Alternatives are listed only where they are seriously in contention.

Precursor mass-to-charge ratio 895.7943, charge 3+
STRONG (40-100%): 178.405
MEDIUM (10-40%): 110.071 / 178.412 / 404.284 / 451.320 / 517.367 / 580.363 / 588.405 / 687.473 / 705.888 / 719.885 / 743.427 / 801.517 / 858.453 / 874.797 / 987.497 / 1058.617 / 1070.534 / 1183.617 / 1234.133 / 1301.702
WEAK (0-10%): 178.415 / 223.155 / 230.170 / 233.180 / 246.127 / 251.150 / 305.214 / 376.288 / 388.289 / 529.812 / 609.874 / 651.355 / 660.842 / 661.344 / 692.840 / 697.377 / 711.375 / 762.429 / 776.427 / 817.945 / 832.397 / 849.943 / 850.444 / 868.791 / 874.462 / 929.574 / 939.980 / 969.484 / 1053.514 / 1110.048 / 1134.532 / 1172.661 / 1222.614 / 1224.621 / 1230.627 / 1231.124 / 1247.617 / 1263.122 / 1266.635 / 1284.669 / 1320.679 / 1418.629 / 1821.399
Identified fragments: 404.284 b1+ | 1070.534 y6-CH4SO+ | 451.320 y1+ | 743.427 y3+ | 588.405 b3+ | 687.473 b4+ | 719.885 b10++ | 110.071 imm H | 1301.702 b9+ | 517.367 b2+ | 1183.617 y7-CH4SO+ | 987.497 y5+ | 580.363 y2+ | 801.517 b5+ | 1058.617 b7+ | 858.453 y4+ | 776.427 b11++ | 874.462 precursor-CH4SO+++ | 1134.532 y6+ | 376.288 a1+ | 1172.661 b8+ | 305.214 cleaved tag | 929.574 b6+ | 1247.617 y7+ | 692.840 y8++ | 661.344 y8-CH4SO++ M+1 | 850.444 b12++ M+1 | 660.842 y8-CH4SO++ | 1320.679 y8-CH4SO+ | 251.150 int HL | 1053.514 b15++ | 711.375 b10-NH3++ | 223.155 int HL-CO | 969.484 y5-H2O+ | 1284.669 b9-NH3+ | 849.943 b12++
Hits:
1. (tmtpro)-VLAVNQENEHLM(ox)EDYEK(tmtpro) (confidence 99%)
Modified residues: a TMTpro tag on the N-terminus, oxidation on M12 and a TMTpro tag on K17
Calculated monoisotopic mass: 2684.3613 Da
Mass error: -0.1 ppm
Matched intensity: 58%
Protein: Alpha-actinin-4 (ACTN4, O43707)
Precursor neutral mass: 2684.361 Da

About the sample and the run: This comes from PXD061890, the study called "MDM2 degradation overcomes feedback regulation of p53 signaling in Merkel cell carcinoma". Sample species: Homo sapiens. Enzyme: trypsin. The spectra come from Orbitrap Fusion Lumos, and fragmentation was by HCD.